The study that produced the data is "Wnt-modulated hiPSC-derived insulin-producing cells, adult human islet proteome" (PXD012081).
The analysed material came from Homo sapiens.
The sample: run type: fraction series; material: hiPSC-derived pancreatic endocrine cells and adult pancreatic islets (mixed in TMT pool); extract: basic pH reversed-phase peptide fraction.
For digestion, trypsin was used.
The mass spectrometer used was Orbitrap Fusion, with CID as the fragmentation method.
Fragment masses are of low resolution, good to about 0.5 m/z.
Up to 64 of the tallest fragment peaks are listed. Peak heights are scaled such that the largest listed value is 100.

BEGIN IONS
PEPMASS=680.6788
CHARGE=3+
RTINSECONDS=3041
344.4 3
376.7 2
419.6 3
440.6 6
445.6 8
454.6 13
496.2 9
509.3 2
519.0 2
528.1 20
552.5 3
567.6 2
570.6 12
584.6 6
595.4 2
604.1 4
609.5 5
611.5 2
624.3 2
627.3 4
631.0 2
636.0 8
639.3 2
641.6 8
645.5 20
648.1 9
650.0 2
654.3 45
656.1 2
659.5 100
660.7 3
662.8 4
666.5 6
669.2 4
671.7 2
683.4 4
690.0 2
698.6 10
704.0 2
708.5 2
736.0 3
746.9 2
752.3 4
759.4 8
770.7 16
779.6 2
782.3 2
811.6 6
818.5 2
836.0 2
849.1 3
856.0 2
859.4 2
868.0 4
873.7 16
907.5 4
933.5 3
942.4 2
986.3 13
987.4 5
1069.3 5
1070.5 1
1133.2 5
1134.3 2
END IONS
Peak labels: 645.5 (y5), 873.7 (y7), 636.0 (y10^2+), 736.0 (y12^2+), 849.1 (y14^2+), 344.4 (b1), 570.6 (b3), 770.7 (b5), 907.5 (b6), 454.6 (b6^2+), 528.1 (b7^2+), 584.6 (b8^2+), 641.6 (b9^2+), 698.6 (b10^2+), 811.6 (b12^2+), 868.0 (b13^2+), 933.5 (b14^2+), 552.5 (b3-H2O), 666.5 (b4-NH3), 445.6 (b6-H2O^2+)
Potential peptides:
#1 [TMT6plex]-NPEISHM[Oxidation]LNNPELMR 0.99
Mods: a TMT 6/10/11-plex tag on the N-terminus and oxidation on M7
Elemental formula: C83[13C]4H143N24[15N]O27S2
Calculated monoisotopic mass: 2039.0131 Da
Share of listed intensity explained: 38%
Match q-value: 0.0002
Source protein: Ubiquilin-4 (UBQLN4, Q9NRR5)
Position in protein: 232-246
Species: Homo sapiens
Precursor neutral mass: 2039.015 Da
Stretches of unproven order: P2-E3, I4-S5, P11-E12